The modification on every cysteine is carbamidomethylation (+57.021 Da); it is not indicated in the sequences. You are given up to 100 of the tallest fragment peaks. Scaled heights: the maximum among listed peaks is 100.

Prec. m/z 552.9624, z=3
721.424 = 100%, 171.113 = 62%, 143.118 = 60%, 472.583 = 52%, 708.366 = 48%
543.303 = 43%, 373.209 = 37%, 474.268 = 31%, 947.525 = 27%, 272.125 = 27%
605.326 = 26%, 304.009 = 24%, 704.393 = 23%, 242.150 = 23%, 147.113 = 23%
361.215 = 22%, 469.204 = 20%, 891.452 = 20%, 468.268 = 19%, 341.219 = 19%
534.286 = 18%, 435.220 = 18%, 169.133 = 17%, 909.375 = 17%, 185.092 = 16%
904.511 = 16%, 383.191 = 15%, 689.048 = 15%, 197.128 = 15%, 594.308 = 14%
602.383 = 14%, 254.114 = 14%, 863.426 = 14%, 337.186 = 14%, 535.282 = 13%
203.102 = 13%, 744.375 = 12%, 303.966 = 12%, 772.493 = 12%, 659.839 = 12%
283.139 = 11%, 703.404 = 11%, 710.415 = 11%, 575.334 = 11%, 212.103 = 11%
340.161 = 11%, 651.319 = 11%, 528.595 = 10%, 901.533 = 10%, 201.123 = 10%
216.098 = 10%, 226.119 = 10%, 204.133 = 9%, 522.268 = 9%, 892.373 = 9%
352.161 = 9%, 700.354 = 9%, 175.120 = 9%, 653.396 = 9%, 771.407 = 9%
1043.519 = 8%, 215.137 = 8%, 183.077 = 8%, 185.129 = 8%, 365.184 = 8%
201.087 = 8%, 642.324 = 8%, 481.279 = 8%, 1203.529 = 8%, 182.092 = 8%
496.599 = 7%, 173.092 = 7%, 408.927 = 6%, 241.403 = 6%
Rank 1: GLAPNQEPHLQVPEK (confidence 90%)
PTMs: none; Chemical formula: C73H117N21O23; Calculated mass: 1655.8631 Da; Intensity explained: 35%
Peaks accounted for: 143.118: a2; 147.113: y1; 171.113: b2; 242.150: b3; 283.139: internal APN; 340.161: internal PNQ; 341.219: internal LQV; 373.209: y3; 469.204: internal PNQE; 472.583: y12+++; 474.268: y8++; 594.308: y10-NH3++; 651.319: y11-NH3++; 659.839: y11++; 708.366: y12++; 947.525: y8

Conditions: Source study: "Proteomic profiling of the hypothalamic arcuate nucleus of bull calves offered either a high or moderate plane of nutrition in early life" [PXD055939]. Species: Bos taurus. Recorded for this sample: material: hypothalamic arcuate nucleus. The enzyme used for digestion was trypsin. Run on Q Exactive HF, fragmented with HCD.